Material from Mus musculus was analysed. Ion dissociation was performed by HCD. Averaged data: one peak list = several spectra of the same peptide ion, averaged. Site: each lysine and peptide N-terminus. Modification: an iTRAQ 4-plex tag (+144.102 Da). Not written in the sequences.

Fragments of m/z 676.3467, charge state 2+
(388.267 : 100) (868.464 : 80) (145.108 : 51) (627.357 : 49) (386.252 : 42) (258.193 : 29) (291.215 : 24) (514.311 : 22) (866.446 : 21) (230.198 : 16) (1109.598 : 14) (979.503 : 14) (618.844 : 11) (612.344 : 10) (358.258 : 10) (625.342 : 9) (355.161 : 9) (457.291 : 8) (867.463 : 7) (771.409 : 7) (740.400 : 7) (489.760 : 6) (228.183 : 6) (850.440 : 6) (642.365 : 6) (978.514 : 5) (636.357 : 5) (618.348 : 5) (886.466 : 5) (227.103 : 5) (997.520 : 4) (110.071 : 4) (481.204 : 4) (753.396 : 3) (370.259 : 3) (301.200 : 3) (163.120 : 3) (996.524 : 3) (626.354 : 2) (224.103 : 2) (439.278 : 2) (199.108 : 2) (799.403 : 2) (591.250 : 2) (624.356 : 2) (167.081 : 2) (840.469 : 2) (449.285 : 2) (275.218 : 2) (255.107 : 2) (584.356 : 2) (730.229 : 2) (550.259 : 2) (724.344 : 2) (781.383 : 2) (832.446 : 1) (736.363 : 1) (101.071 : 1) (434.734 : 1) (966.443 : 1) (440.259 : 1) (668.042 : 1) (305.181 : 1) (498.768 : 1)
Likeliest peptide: LQPEQGS(+79.97)PK
Confidence: 99%
Modifications: phosphorylation on S7; Elemental formula: C50[13C]6H95N14[15N]2O20P; Calculated mass: 1350.6788 Da; Intensity explained: 78%; Backbone bonds with an ion: 6 of 8; Residues the ladder does not order: P3-E4, G6-S7
Matched peaks:
* 101.07 = imm Q
* 145.11 = intact tag
* 199.11 = int PE-CO
* 227.10 = int PE
* 230.20 = a1
* 258.19 = b1
* 291.22 = y1
* 355.16 = int QPE
* 358.26 = a2
* 370.26 = y2-H2O
* 386.25 = b2
* 388.27 = y2
* 434.73 = y7-H3PO4 2+
* 457.29 = y3-H3PO4
* 498.77 = y8-H3PO4 2+
* 514.31 = y4-H3PO4
* 584.36 = a4
* 612.34 = b4
* 627.36 = parent-H3PO4 2+
* 642.37 = y5-H3PO4
* 740.40 = b5
* 771.41 = y6-H3PO4
* 866.45 = b7-H3PO4
* 867.46 = b7-H3PO4 13C
* 868.46 = y7-H3PO4
* 966.44 = y7
* 996.52 = y8-H3PO4